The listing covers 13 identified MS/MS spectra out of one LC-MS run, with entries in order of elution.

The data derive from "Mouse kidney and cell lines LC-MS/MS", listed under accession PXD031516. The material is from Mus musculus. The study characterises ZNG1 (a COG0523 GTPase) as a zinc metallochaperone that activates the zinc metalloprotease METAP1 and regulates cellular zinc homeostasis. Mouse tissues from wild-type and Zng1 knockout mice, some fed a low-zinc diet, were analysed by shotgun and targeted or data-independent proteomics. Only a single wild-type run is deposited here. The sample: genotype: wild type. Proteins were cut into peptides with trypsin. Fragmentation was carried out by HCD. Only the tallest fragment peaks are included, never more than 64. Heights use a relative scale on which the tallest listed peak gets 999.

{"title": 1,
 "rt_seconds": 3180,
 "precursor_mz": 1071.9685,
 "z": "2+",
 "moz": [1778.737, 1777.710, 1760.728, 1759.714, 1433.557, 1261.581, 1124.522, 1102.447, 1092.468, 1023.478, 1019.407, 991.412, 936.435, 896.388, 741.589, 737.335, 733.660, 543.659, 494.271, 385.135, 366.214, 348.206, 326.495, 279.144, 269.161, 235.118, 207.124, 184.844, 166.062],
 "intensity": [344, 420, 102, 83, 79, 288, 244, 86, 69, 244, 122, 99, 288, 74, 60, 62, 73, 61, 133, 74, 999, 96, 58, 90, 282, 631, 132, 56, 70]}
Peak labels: {"269.161": "y2 +HL", "366.214": "y3 +P", "494.271": "y5 +GA", "936.435": "y9", "1023.478": "y10 +S", "1124.522": "y11 +T", "1261.581": "y12 +H", "1019.407": "b9", "1777.710": "b17", "348.206": "y3-H2O", "385.135": "b4-H2O", "1102.447": "b10-H2O", "1759.714": "b17-H2O", "991.412": "a9", "207.124": "internal-PH-CO", "235.118": "internal-PH", "1760.728": "b17-H2O M+1"}
Best candidate: AEDSYTSQHTSPESEGAPHL (90%)
Modifications: none
Calculated monoisotopic mass: 2141.9138 Da
Stretches of unproven order: A1-Q8, P12-E15, G16-A17, H19-L20

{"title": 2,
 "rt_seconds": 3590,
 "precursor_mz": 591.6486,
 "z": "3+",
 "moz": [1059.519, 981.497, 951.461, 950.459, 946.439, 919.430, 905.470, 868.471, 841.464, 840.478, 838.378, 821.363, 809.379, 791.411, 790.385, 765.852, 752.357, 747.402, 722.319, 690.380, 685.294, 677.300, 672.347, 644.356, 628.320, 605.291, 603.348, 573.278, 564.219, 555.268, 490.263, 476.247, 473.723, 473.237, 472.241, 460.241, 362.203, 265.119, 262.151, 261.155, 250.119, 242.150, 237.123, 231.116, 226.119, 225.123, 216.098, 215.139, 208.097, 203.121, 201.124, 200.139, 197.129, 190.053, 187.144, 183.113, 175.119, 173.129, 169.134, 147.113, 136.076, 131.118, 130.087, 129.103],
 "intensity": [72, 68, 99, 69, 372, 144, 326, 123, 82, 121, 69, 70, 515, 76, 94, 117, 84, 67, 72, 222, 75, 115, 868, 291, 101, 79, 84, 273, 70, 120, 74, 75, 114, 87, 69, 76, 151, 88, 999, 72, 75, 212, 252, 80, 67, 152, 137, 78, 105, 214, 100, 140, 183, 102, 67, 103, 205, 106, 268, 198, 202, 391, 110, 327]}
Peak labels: {"147.113": "y1 +K", "261.155": "y2 +N", "362.203": "y3 +T", "490.263": "y4 +Q", "603.348": "y5 +L", "690.380": "y6 +S", "905.470": "y8 +SQ", "573.278": "b4", "672.347": "b5 +V", "868.471": "b7 +PV", "129.103": "y1-H2O", "130.087": "y1-NH3", "473.237": "y4-NH3", "237.123": "y4-NH3(2+)", "555.268": "b4-H2O", "644.356": "a5", "840.478": "a7"}
Best candidate: RWETVPVSQSLQTNK (99%)
Modifications: none
Calculated monoisotopic mass: 1771.9217 Da
Stretches of unproven order: R1-T4, P6-V7, S8-Q9

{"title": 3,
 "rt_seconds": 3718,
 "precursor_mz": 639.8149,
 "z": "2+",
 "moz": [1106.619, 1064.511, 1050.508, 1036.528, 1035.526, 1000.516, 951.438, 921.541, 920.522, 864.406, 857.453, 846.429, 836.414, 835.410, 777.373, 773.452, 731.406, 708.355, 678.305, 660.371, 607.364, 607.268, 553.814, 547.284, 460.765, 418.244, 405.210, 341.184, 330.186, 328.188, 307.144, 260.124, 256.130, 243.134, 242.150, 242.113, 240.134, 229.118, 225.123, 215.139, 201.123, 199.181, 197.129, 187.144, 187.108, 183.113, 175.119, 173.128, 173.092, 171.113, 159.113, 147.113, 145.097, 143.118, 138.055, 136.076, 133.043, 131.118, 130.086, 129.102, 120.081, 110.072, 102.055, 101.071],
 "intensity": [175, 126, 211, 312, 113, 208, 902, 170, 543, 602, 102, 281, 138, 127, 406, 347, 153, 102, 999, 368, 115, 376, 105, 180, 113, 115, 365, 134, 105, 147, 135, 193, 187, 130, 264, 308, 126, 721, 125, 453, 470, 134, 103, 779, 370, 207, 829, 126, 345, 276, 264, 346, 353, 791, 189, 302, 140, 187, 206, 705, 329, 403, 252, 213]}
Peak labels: {"175.119": "y1 +R", "405.210": "y3 +TE", "607.268": "y5 +SD", "678.305": "y6 +A", "777.373": "y7 +V", "864.406": "y8 +S", "951.438": "y9 +S", "1050.508": "y10 +V", "229.118": "b2 +LD", "328.188": "b3 +V", "201.123": "a2", "102.055": "imm. E"}
Best candidate: LDVSSVASDTER (99%)
Modifications: none
Calculated monoisotopic mass: 1277.6099 Da
Stretches of unproven order: L1-D2, S8-D9, T10-E11

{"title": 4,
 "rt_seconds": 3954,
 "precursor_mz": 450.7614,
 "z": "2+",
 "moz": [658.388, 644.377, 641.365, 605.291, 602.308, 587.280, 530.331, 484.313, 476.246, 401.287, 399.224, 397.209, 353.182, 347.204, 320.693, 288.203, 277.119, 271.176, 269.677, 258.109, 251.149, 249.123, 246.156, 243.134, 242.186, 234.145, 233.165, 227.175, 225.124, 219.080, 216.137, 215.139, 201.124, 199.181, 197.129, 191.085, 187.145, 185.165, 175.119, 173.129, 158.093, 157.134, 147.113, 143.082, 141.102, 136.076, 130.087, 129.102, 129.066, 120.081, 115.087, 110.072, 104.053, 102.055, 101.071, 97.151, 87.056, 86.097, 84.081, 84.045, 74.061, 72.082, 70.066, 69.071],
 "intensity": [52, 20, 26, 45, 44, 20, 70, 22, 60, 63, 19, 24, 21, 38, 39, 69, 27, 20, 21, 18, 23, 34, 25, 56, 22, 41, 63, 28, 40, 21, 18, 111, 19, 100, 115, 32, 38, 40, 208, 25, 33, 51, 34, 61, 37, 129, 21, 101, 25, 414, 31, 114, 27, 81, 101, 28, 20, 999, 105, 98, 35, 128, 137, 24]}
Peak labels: {"175.119": "y1 +R", "288.203": "y2 +L", "401.287": "y3 +L", "530.331": "y4 +E", "658.388": "y5 +Q", "243.134": "b2 +EL", "158.093": "y1-NH3", "271.176": "y2-NH3", "641.365": "y5-NH3", "320.693": "y5-H2O(2+)", "225.124": "b2-H2O", "353.182": "b3-H2O", "102.055": "a1", "215.139": "a2", "199.181": "internal-LL-CO", "227.175": "internal-LL", "258.109": "internal-QE", "84.045": "imm. E-H2O", "86.097": "imm. L/I", "101.071": "imm. Q"}
Best candidate: ELQELLR (98%)
Modifications: none
Calculated monoisotopic mass: 899.5076 Da
Stretches of unproven order: E1-L2
Probable co-eluting peptide: LKELIFEETAR (3+, m/z 450.25): b2 242.186, y2 246.156, y3 347.204, y4 476.246, b4 484.313, y5 605.291

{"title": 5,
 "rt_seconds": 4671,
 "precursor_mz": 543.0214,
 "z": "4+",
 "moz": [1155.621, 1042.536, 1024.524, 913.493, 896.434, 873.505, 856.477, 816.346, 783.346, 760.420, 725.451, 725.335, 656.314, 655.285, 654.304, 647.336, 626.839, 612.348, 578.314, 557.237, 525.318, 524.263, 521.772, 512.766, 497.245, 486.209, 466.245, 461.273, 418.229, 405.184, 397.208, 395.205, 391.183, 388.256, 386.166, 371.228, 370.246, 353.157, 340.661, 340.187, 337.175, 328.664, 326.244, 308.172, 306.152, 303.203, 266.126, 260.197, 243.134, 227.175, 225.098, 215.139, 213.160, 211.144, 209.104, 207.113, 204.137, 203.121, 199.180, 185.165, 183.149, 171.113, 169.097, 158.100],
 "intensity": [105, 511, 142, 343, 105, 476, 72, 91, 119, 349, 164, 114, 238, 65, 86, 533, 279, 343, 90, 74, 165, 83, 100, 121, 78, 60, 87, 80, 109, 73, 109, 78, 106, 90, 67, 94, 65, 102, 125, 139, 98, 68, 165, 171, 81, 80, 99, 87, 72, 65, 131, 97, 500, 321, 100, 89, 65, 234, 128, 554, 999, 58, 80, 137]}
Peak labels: {"260.197": "y2 +LK", "388.256": "y3 +Q", "525.318": "y4 +H", "612.348": "y5 +S", "856.477": "y7 +ML", "913.493": "y8 +G", "1042.536": "y9 +E", "521.772": "y9(2+)", "1155.621": "y10 +I", "578.314": "y10(2+)", "626.839": "y11(2+) +P", "418.229": "y11(3+)", "171.113": "b2 +VA", "308.172": "b3 +H", "395.205": "b4 +S", "656.314": "b6 +FN", "328.664": "b6(2+)", "816.346": "b7 +C(+57.02)", "370.246": "y3-H2O", "371.228": "y3-NH3", "1024.524": "y9-H2O", "512.766": "y9-H2O(2+)", "524.263": "b5-H2O", "340.187": "internal-PIE", "353.157": "internal-SHQ", "397.208": "internal-PIEG", "466.245": "internal-LSHQ", "486.209": "internal-HSFN"}
Best candidate: VAHSFNC(+57.02)TPIEGMLSHQLK (99%)
Modifications: carbamidomethylation on C7
Calculated monoisotopic mass: 2168.0507 Da
Stretches of unproven order: V1-A2, F5-N6, M13-L14, L18-K19
Probable co-eluting peptide: LVLLGESAVGK (2+, m/z 543.33): y2 204.137, b2 213.160, y3 303.203, b3 326.244, y5 461.273, y7 647.336, y8 760.420, y9 873.505

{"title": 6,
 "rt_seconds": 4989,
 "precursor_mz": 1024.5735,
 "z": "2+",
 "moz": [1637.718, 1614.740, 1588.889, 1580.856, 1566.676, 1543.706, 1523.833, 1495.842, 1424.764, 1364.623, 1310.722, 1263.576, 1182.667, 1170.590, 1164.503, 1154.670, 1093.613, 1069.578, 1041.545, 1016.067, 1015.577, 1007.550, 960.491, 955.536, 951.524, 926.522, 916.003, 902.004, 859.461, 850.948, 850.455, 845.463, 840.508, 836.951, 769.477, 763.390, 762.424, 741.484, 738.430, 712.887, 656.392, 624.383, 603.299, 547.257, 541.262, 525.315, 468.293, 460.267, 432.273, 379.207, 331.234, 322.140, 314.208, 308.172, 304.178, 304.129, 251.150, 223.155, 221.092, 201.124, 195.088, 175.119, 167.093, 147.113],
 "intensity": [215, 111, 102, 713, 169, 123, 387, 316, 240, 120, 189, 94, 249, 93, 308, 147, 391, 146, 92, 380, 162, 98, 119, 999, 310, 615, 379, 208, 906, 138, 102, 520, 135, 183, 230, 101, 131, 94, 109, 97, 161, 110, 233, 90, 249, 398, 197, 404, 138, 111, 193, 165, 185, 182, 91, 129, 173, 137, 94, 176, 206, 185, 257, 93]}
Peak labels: {"147.113": "y1 +K", "331.234": "y3 +IA", "468.293": "y4 +H", "525.315": "y5 +G", "624.383": "y6 +V", "738.430": "y7 +N", "1093.613": "y11", "1588.889": "y16", "304.178": "b2 +RF", "460.267": "b4 +GV", "656.392": "b6 +PV", "769.477": "b7 +I", "840.508": "b8 +A", "955.536": "b9 +D", "1069.578": "b11 +GG", "1182.667": "b12 +I", "1310.722": "b13 +Q", "1424.764": "b14 +N", "712.887": "b14(2+)", "1523.833": "b15 +V", "762.424": "b15(2+)", "1580.856": "b16 +G", "859.461": "b17(2+) +H", "916.003": "b18(2+) +I", "951.524": "b19(2+) +A", "201.124": "y2-NH3", "314.208": "y3-NH3", "850.455": "b17-H2O(2+)", "850.948": "b17-NH3(2+)", "432.273": "a4", "1154.670": "a12", "1495.842": "a15", "1015.577": "prec-H2O(2+)", "1016.067": "prec-NH3(2+)", "167.093": "internal-GH-CO", "195.088": "internal-GH", "223.155": "internal-HI-CO", "251.150": "internal-HI", "308.172": "internal-GHI", "379.207": "internal-GHIA"}
Best candidate: RFGVPVIADGGIQNVGHIAK (99%)
Modifications: none
Calculated monoisotopic mass: 2047.1327 Da
Stretches of unproven order: R1-F2, G3-V4, P5-V6

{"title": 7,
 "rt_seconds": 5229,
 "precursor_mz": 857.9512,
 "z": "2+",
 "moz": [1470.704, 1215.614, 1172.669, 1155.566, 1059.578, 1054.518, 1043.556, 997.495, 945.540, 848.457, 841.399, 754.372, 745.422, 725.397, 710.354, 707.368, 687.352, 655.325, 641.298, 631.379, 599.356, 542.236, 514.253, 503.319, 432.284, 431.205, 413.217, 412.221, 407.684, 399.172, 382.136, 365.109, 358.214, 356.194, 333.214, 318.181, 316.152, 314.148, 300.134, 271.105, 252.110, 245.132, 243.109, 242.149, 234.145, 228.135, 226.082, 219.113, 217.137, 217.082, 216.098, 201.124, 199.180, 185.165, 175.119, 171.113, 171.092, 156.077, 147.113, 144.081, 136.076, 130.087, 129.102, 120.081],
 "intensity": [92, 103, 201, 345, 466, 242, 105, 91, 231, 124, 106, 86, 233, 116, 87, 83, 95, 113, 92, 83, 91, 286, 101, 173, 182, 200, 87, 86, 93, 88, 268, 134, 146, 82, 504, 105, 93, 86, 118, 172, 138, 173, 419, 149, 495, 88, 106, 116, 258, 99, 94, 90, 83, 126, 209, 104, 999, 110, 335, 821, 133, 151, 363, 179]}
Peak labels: {"147.113": "y1 +K", "234.145": "y2 +S", "333.214": "y3 +V", "432.284": "y4 +V", "503.319": "y5 +A", "631.379": "y6 +Q", "745.422": "y7 +N", "945.540": "y9 +SL", "1059.578": "y10 +N", "1172.669": "y11 +L", "129.102": "y1-H2O", "130.087": "y1-NH3", "314.148": "internal-NQA", "356.194": "internal-NQL", "413.217": "internal-NQAV"}
Best candidate: WNNQLNSLNQAVVSK (99%)
Modifications: none
Calculated monoisotopic mass: 1713.8798 Da
Stretches of unproven order: W1-Q4, S7-L8

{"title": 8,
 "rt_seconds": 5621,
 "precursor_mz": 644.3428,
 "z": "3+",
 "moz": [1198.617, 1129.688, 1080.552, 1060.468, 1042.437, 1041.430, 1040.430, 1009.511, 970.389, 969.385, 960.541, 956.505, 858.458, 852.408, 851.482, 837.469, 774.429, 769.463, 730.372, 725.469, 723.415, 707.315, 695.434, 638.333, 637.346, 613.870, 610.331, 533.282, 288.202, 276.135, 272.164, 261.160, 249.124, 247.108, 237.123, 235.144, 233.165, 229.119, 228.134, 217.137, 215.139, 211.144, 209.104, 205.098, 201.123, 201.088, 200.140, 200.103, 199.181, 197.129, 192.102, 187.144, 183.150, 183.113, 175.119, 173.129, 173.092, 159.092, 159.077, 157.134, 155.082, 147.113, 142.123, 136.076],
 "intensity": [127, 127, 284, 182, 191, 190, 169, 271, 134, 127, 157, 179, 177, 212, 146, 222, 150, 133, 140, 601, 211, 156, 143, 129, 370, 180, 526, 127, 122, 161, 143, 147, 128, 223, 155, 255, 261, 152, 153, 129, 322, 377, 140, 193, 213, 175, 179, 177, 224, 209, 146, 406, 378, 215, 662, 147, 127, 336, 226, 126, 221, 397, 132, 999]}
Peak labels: {"175.119": "y1 +R", "637.346": "y4 +WIY", "837.469": "y6 +SI", "1009.511": "y8 +GD", "1080.552": "y9 +A", "610.331": "b5", "723.415": "b6 +L", "851.482": "b7 +Q", "136.076": "imm. Y", "159.092": "imm. W"}
Best candidate: RPLENLQAGDSIWIYR (90%)
Modifications: none
Calculated monoisotopic mass: 1930.0061 Da
Stretches of unproven order: R1-N5, G9-D10, S11-I12, W13-Y15

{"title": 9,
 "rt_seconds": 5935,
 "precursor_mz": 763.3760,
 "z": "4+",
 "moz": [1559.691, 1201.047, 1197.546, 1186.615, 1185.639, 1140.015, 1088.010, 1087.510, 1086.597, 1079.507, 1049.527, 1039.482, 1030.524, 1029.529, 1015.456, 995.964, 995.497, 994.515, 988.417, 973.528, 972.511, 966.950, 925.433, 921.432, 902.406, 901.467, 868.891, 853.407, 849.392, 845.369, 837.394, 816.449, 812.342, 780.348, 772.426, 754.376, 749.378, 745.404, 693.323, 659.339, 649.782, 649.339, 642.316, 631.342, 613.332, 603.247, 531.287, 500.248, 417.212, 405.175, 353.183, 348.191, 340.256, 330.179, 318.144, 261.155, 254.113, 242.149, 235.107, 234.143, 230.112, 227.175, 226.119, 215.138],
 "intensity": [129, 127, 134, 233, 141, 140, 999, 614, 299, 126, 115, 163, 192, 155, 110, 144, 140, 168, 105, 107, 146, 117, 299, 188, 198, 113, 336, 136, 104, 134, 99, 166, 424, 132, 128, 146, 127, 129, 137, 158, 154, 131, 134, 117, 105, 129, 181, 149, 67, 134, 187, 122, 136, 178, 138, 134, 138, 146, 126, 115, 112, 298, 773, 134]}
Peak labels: {"261.155": "y2 +NK", "531.287": "y5 +GNV", "659.339": "y6 +Q", "330.179": "y6(2+)", "772.426": "y7 +I", "901.467": "y8 +E", "972.511": "y9 +A", "812.342": "b13(2+)", "868.891": "b14(2+) +L", "925.433": "b15(2+) +L", "1140.015": "b19(2+)", "642.316": "y6-NH3", "649.339": "y12-NH3(2+)", "966.950": "b16-H2O(2+)", "500.248": "internal-ERDV"}
Best candidate: TENSDRERDVYEELLTQAEIQGNVNK (90%)
Modifications: none
Calculated monoisotopic mass: 3049.4588 Da
Stretches of unproven order: T1-E13, T16-Q17, G22-V24, N25-K26

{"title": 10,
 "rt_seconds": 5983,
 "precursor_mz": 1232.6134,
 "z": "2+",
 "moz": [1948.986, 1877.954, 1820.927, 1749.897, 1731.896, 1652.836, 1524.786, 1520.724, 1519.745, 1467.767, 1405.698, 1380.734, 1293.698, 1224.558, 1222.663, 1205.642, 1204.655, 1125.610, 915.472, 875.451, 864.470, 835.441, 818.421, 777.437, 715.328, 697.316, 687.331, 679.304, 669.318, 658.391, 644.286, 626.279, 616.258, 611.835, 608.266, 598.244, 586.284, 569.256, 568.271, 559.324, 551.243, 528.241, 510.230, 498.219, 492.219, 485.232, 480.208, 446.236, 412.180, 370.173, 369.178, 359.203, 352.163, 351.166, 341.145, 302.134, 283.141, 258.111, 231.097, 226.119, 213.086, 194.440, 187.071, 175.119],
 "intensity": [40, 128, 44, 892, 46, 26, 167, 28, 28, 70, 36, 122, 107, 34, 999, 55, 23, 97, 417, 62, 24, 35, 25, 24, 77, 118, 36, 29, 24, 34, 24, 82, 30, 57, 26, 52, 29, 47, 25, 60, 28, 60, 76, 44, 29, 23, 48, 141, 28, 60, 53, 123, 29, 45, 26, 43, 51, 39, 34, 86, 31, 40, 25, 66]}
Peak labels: {"175.119": "y1 +R", "359.203": "y3 +PS", "446.236": "y4 +S", "559.324": "y5 +L", "658.391": "y6 +V", "818.421": "y7 +C(+57.02)", "915.472": "y8 +P", "1125.610": "y10 +PL", "1222.663": "y11 +P", "1293.698": "y12 +A", "1380.734": "y13 +S", "1467.767": "y14 +S", "1524.786": "y15 +G", "1652.836": "y16 +Q", "1749.897": "y17 +P", "875.451": "y17(2+)", "1820.927": "y18 +A", "1877.954": "y19 +G", "1948.986": "y20 +A", "187.071": "b2 +EG", "644.286": "b7", "715.328": "b8 +A", "1204.655": "y11-H2O", "1205.642": "y11-NH3", "1731.896": "y17-H2O", "369.178": "b4-H2O", "498.219": "b5-H2O", "569.256": "b6-H2O", "626.279": "b7-H2O", "697.316": "b8-H2O", "1224.558": "b14-H2O", "687.331": "a8", "213.086": "internal-TE-H2O", "226.119": "internal-PQ", "231.097": "internal-TE", "258.111": "internal-EAG", "283.141": "internal-PQG", "302.134": "internal-TEA", "370.173": "internal-PQGS", "528.241": "internal-PQGSSA"}
Best candidate: EGVTEAGAPQGSSAPPLPC(+57.02)VLSPSR (99%)
Modifications: carbamidomethylation on C19
Calculated monoisotopic mass: 2463.2064 Da
Stretches of unproven order: E1-G2, V3-E5, P16-L17, P23-S24

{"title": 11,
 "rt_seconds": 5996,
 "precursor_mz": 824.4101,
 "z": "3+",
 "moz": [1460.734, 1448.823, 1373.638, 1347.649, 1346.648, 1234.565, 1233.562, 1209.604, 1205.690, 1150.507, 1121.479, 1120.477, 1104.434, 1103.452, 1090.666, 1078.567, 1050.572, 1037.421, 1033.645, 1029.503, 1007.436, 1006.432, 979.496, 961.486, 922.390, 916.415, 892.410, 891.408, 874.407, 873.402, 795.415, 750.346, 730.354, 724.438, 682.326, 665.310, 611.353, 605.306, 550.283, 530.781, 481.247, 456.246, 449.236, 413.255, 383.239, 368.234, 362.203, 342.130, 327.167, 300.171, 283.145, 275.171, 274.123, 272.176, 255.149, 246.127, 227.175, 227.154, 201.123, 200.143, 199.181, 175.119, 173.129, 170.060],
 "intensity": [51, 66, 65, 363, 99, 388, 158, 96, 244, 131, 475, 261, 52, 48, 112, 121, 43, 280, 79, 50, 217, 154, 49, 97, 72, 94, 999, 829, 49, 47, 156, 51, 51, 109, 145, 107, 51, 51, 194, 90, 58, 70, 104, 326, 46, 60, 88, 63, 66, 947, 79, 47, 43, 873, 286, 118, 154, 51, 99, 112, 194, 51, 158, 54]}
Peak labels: {"750.346": "y6", "922.390": "y8 +GD", "682.326": "b7", "795.415": "b8 +L", "979.496": "b10 +PS", "1078.567": "b11 +V", "1209.604": "b12 +M", "605.306": "b12(2+)", "961.486": "b10-H2O", "481.247": "b10-H2O(2+)", "530.781": "b11-H2O(2+)", "1050.572": "a11"}
Best candidate: GRPNAADLPSVMLLNGDC(+57.02)SENLK (90%)
Modifications: carbamidomethylation on C18
Calculated monoisotopic mass: 2470.1944 Da
Stretches of unproven order: G1-D7, P9-S10, L13-N15, G16-D17, C18-K23

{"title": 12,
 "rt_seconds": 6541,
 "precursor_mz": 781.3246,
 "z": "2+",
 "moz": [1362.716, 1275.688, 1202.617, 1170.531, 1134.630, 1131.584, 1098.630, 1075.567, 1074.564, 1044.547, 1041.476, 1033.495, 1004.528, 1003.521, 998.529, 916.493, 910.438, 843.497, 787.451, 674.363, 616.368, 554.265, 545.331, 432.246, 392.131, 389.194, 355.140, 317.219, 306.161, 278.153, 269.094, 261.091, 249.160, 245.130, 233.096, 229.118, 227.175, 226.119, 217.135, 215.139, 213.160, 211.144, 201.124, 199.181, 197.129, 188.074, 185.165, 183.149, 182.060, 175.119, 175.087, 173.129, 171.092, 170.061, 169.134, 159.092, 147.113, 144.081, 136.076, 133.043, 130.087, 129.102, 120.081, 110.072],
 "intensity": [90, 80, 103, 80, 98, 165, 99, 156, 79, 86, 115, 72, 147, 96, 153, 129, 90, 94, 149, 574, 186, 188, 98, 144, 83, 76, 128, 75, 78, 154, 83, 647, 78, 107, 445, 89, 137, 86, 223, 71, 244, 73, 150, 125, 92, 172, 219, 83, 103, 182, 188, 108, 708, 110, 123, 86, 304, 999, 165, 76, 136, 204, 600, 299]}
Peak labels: {"147.113": "y1 +K", "278.153": "y2 +M", "554.265": "y4 +FE", "910.438": "y7 +EQV", "1041.476": "y8 +M", "261.091": "b2 +ME", "392.131": "b3 +M", "129.102": "y1-H2O", "130.087": "y1-NH3", "233.096": "a2", "120.081": "imm. F"}
Best candidate: MEMEMEQVFEMK (99%)
Modifications: none
Calculated monoisotopic mass: 1560.6332 Da
Stretches of unproven order: M1-E2, E6-V8, F9-E10
Probable co-eluting peptide: VLFASQEIPASPFR (2+, m/z 781.43): y1 175.119, b2 213.160, y6 674.363, y7 787.451, y8 916.493, y9 1044.547, y10 1131.584, y11 1202.617

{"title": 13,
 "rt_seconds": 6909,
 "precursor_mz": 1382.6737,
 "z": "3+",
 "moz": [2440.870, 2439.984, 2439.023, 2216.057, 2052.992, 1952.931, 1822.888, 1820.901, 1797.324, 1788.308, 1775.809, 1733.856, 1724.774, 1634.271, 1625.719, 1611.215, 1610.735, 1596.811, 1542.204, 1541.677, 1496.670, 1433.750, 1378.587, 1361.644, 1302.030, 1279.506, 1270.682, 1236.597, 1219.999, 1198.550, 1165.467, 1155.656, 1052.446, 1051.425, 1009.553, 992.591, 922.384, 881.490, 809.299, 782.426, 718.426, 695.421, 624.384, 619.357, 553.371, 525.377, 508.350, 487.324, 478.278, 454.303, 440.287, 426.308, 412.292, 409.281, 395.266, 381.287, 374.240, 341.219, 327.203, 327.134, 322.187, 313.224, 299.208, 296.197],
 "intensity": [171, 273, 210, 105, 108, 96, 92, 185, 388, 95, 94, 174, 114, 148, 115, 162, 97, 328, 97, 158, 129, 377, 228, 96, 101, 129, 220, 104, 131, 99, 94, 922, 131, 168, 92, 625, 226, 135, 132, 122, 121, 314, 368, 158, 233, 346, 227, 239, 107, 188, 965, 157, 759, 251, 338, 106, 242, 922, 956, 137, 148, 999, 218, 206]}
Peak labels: {"374.240": "y3 +VQK", "487.324": "y4 +L", "624.384": "y5 +H", "695.421": "y6 +A", "992.591": "y9 +PSI", "1155.656": "y10 +Y", "1270.682": "y11 +D", "1433.750": "y12 +Y", "1596.811": "y13 +Y", "1733.856": "y14 +H", "1820.901": "y15 +S", "2052.992": "y17 +TM", "2216.057": "y18 +Y", "1634.271": "y27(2+)", "1797.324": "y30(2+) +PND", "341.219": "b4", "440.287": "b5 +V", "553.371": "b6 +L", "1788.308": "y30-H2O(2+)", "1198.550": "b22-NH3(2+)", "313.224": "a4", "412.292": "a5", "525.377": "a6", "322.187": "internal-IAH", "327.134": "internal-YY", "327.203": "internal-GGIV", "478.278": "internal-HLVQ", "619.357": "internal-PSIAHL"}
Best candidate: LGGIVLPNDGQC(+57.02)HLENNVYTMSHYYDYPSIAHLVQK (99%)
Modifications: carbamidomethylation on C12
Calculated monoisotopic mass: 4144.9775 Da
Stretches of unproven order: L1-I4, P7-D9, G10-V18, T20-M21, P28-I30, V34-K36